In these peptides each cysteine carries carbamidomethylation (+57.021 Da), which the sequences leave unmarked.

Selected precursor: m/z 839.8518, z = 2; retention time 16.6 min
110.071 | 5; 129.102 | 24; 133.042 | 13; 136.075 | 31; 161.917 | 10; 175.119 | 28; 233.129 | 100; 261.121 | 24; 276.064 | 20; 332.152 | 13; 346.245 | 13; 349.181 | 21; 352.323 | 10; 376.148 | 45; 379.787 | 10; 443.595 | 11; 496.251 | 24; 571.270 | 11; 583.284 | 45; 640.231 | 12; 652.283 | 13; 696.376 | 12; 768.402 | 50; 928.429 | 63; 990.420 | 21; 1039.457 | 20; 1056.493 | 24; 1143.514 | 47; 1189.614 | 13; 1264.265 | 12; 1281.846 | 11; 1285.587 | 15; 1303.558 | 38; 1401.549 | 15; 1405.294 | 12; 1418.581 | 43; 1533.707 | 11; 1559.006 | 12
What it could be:
1) PYDCSQCGKSFSSR (prob. 99%)
Mods: only the fixed ones | Error: +0.9 ppm | Intensity explained: 75% | Neutral mass: 1677.689 Da
What each peak is: 175.12 is y1 +R; 349.18 is y3 +SS; 496.25 is y4 +F; 583.28 is y5 +S; 768.40 is y7 +GK; 928.43 is y8 +C; 1056.49 is y9 +Q; 1143.51 is y10 +S; 1303.56 is y11 +C; 652.28 is y11²⁺; 1418.58 is y12 +D; 261.12 is b2 +PY; 376.15 is b3 +D; 332.15 is y3-NH3; 1039.46 is y9-NH3; 1401.55 is y12-NH3; 233.13 is a2; 276.06 is int. DC; 133.04 is imm(C(cam)); 136.08 is imm(Y)

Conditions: Sample details: run type: standard. Fragmentation used: HCD. Sample: chemically synthesised peptides.